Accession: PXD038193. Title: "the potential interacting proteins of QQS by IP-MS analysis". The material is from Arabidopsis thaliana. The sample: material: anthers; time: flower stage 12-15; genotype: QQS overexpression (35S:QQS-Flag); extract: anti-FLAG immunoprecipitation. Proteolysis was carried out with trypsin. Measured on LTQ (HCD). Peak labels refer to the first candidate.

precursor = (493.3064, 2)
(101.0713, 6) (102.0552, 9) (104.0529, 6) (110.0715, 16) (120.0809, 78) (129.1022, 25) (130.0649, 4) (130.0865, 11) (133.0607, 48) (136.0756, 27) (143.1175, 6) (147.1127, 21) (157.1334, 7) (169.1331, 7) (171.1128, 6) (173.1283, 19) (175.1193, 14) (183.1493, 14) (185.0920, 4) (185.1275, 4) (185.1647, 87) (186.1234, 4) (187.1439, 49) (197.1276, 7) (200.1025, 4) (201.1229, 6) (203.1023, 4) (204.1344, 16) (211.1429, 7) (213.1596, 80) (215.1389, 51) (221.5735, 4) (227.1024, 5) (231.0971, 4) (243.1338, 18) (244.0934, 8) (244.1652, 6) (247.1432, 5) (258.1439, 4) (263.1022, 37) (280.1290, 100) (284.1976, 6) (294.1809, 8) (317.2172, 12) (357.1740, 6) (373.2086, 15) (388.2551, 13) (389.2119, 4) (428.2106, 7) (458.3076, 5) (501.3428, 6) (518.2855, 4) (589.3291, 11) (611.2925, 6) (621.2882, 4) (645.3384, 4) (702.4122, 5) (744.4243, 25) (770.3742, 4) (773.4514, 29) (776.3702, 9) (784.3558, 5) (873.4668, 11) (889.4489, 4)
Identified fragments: 185.1647 (a2) | 213.1596 (b2) | 773.4514 (y8) | 129.1022 (y1-H2O) | 147.1127 (y1) | 130.0865 (y1-NH3) | 589.3291 (y6) | 101.0713 (immonium Q) | 284.1976 (b3) | 702.4122 (y7) | 389.2119 (y4) | 258.1439 (y2-NH3)
Top candidate: IVAITVGGQK
ID confidence: near certain, 99%
Modifications: none
Share of listed intensity explained: 28%
Bonds covered: 5 of 9
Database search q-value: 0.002
Measured neutral mass: 984.598 Da
Specificity: one end was not made by the enzyme
Residues the ladder does not order: I1-V2, T5-V6, G7-Q9